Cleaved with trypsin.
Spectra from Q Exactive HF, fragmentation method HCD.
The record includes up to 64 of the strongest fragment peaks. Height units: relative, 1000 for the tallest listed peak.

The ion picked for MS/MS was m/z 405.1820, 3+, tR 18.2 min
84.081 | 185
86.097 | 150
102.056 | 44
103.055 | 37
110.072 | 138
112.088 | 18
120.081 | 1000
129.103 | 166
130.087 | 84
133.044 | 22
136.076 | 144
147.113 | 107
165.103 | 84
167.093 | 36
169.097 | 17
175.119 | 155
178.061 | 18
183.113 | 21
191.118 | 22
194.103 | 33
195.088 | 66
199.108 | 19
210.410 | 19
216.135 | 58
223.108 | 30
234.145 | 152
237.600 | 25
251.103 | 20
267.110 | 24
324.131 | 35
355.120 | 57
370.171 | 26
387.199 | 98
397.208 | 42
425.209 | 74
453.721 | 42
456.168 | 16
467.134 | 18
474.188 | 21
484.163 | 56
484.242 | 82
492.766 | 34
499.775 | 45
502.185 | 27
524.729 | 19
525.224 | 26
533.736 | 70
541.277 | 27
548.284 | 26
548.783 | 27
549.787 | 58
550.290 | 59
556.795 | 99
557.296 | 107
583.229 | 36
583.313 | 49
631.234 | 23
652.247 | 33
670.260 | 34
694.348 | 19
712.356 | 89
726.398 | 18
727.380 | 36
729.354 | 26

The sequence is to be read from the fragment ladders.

The precursor ion (m/z 405.1820, charge 3+) has a neutral mass of 1212.524 Da.

y ions, from the C-terminus, starting at water plus a proton (19.018):
y1 147.113: +128.095 = K
y2 234.145: +87.032 = S
y3 397.208: +163.063 = Y
y4 484.242: +87.034 = S
y5 583.313: +99.071 = V
y6 712.356: +129.043 = E
How far from the last y ion to MH+? 501.18 = residues not identified by this step

In the b series, reading runs from the N-terminus and begins at a proton (1.007):
b? 502.185: +501.178 = residues not identified by this step
b? 631.234: +129.049 = E

Putting the steps together: (501.178 Da)EVSYSK. This is not a full sequence.

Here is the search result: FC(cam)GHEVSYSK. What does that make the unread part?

Gap 501.178 -> FC(cam)GH (501.179)
Calculated mass 1212.523 Da; observed 1212.524 Da.

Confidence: confident
Ions assigned: 120.081 imm. F; 84.081 imm. K-NH3; 129.103 y1-H2O; 234.145 y2; 136.076 imm. Y; 110.072 imm. H; 147.113 y1; 712.356 y6; 130.087 y1-NH3; 484.242 y4; 425.209 y7^2; 533.736 y9^2; 195.088 internal GH; 216.135 y2-H2O; 355.120 internal C(cam)GH; 484.163 internal C(cam)GHE; 583.313 y5; 102.056 imm. E; 453.721 y8^2; 397.208 y3; 167.093 internal GH-CO; 324.131 internal GHE; 223.108 internal SY-CO; 502.185 b4; 525.224 y9-NH3^2; 267.110 internal HE; 631.234 b5; 133.044 imm. C(cam); 251.103 internal SY; 524.729 y9-H2O^2; 694.348 y6-H2O; 199.108 y3^2